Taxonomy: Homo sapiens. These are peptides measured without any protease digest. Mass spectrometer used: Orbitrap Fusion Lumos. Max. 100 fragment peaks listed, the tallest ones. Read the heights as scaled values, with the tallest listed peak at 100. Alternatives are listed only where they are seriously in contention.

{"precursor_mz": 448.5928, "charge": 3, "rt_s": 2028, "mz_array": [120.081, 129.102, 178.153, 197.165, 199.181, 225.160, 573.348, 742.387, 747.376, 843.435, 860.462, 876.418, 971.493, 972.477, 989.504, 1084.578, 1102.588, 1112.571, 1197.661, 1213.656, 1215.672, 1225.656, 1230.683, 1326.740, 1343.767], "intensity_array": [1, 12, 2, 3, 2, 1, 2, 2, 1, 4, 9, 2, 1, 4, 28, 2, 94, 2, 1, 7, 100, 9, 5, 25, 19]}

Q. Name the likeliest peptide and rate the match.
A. KLIETGERERL
Certainty: almost certain, 99%

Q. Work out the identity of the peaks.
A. 573.348 y4 | 860.462 y7 +TGE | 989.504 y8 +E | 1102.588 y9 +I | 1215.672 y10 +L | 742.387 y6-NH3 | 843.435 y7-NH3 | 971.493 y8-H2O | 972.477 y8-NH3 | 1084.578 y9-H2O | 1197.661 y10-H2O | 225.160 b2-NH3 | 1343.767 precursor

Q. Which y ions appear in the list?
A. y4, y7, y8, y9 and y10.

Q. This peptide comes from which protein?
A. Transcription and mRNA export factor ENY2 (ENY2, Q9NPA8), residues 19 to 29.